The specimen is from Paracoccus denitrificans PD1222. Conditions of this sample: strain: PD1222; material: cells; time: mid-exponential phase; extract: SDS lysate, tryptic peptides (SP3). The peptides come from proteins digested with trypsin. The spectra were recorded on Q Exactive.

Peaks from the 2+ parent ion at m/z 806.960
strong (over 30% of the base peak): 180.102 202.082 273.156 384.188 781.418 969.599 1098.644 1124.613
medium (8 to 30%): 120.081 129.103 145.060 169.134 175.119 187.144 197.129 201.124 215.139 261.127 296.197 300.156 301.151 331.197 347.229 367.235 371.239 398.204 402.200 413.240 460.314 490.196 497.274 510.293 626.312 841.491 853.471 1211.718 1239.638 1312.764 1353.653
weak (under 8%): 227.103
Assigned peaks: 129.103 -> y1-H2O | 145.060 -> b2 | 187.144 -> int. TI-CO | 197.129 -> int. TI-H2O | 201.124 -> int. VT | 202.082 -> b3 | 215.139 -> int. TI | 227.103 -> int. EP | 273.156 -> a4 | 301.151 -> b4 | 347.229 -> y3 | 384.188 -> b5-H2O | 402.200 -> b5 | 413.240 -> int. EIAV | 460.314 -> y4 | 497.274 -> b6-H2O | 510.293 -> int. PEIAV | 626.312 -> b7-H2O | 969.599 -> y9 | 1098.644 -> y10 | 1211.718 -> y11 | 1312.764 -> y12
Candidate: SGGVTIEPEIAVITVK (almost certain)
Formula: C72H125N17O24 | Theoretical neutral mass: 1611.9083 Da | Precursor neutral mass: 1611.905 Da | Stretches of unproven order: S1-G2, P8-V12, T14-K16
Likely co-fragmented peptide: IM[Oxidation]NDPFVGSLTFTR, charge 2, m/z 807.40; its peaks: 175.119 -> y1 | 261.127 -> b2 | 490.196 -> b4 | 781.418 -> y7 | 1124.613 -> y10 | 1239.638 -> y11